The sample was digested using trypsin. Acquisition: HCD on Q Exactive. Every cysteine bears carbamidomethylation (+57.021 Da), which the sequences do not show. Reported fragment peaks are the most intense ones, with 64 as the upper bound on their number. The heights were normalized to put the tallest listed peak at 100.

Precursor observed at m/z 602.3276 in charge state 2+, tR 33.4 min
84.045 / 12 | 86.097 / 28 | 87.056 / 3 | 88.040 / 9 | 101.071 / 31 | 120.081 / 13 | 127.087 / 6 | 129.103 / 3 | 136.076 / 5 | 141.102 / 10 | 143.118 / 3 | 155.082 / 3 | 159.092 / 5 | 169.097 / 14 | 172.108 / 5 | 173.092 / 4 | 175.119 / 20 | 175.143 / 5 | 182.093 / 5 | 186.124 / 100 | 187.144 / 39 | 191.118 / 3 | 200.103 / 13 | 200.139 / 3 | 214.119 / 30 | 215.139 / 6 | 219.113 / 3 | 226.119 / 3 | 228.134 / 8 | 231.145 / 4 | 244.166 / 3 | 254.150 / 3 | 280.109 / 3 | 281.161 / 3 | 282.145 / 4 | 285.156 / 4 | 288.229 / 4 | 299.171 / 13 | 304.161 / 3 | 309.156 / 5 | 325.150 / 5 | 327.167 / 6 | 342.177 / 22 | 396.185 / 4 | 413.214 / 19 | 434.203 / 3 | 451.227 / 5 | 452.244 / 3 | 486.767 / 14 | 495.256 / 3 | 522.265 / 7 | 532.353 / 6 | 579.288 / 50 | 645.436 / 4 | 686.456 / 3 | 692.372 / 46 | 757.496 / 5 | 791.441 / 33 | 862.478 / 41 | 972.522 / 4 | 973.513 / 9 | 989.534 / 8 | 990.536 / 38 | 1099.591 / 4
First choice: NVQAVLGAFER
Match probability: 99%
Molecular formula: C53H86N16O16
Precursor error: -0.1 ppm
Matched intensity: 75%
Cleavages seen: 9 of 10
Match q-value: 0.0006
Observed mass: 1202.641 Da
Stretches of unproven order: N1-V2
Identified fragments:
m/z 84.045: E-H2O immonium
m/z 86.097: L/I immonium
m/z 87.056: a1
m/z 101.071: Q immonium
m/z 120.081: F immonium
m/z 172.108: internal-QA-CO
m/z 175.119: y1
m/z 186.124: a2
m/z 191.118: internal-AF-CO
m/z 200.103: internal-QA
m/z 200.139: internal-VQ-CO
m/z 214.119: b2
m/z 219.113: internal-AF
m/z 228.134: internal-VQ
m/z 299.171: internal-VQA
m/z 304.161: y2
m/z 325.150: b3-NH3
m/z 342.177: b3
m/z 396.185: b4-NH3
m/z 413.214: b4
m/z 434.203: y3-NH3
m/z 451.227: y3
m/z 486.767: y9-H2O(2+)
m/z 495.256: b5-NH3
m/z 522.265: y4
m/z 579.288: y5
m/z 692.372: y6
m/z 791.441: y7
m/z 862.478: y8
m/z 972.522: y9-H2O
m/z 973.513: y9-NH3
m/z 990.536: y9